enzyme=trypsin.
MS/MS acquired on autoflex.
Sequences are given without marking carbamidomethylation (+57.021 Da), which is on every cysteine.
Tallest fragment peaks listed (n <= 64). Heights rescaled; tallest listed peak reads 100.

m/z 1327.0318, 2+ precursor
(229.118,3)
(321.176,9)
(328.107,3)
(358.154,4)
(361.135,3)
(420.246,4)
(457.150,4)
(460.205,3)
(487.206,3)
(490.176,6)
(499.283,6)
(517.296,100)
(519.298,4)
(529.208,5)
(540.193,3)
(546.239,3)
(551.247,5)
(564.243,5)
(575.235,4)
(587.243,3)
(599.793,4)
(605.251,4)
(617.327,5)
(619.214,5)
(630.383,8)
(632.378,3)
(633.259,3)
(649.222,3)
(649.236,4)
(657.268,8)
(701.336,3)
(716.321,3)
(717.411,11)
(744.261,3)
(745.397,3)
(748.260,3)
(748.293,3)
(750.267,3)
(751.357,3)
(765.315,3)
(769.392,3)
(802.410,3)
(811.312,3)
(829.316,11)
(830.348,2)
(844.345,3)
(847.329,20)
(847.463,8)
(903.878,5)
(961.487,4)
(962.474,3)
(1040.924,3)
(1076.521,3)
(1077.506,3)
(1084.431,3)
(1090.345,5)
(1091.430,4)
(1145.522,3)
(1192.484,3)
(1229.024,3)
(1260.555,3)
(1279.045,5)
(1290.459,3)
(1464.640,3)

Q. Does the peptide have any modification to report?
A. Yes, namely phosphorylation on S14.

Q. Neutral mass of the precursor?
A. Computed: 2652.049 Da. Method: (m/z − 1.00728) × 2.

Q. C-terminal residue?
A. Lysine (K).

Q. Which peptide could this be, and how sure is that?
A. VEEESTGDPFGFDS(+79.97)DDESLPVSSK [almost certain]

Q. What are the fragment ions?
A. 517.296 [y5], 847.329 [b8], 829.316 [b8-18], 717.411 [y7], 321.176 [y3], 630.383 [y6], 657.268 [b6-18], 499.283 [y5-18], 564.243 [internal PFGFD], 903.878 [y16^2+], 961.487 [y9], 358.154 [b3], 420.246 [y4], 1076.521 [y10], 361.135 [internal STGD], 229.118 [b2], 1464.640 [y14-98], 1260.555 [y12-98], 487.206 [b4], 1145.522 [y11-98]

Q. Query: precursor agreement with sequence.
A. The theoretical value, m/z 1327.0393, yields a relative error of -5.6 ppm.

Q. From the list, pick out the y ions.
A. y3, y4, y5, y6, y7, y9, y10 and y16.

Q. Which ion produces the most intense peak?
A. The peak at m/z 517.296 comes from y5, that is, the last 5 residues (PVSSK), charge 1+.